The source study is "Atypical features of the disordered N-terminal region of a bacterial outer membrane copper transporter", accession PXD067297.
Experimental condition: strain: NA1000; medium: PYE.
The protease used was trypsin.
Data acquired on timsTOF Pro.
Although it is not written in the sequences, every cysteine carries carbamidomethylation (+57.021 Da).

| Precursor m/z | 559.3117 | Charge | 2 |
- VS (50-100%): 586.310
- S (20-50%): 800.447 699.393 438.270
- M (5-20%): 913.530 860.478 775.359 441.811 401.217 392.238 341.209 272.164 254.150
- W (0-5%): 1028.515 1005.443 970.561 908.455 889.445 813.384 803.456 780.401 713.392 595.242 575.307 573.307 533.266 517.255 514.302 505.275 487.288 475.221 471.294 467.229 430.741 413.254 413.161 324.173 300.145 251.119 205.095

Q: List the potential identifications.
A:
1. FGLTIPQWR	near certain

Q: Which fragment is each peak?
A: 586.310 [y4]; 699.393 [y5]; 800.447 [y6]; 401.217 [b4-H2O]; 913.530 [y7]; 205.095 [b2]; 970.561 [y8]; 514.302 [b5-H2O]

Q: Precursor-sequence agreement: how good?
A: The mass error is +0.7 ppm, as the calculated m/z is 559.3113.

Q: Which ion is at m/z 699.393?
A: What appears at m/z 699.393 is y5, namely the last 5 residues (IPQWR), charge 1+.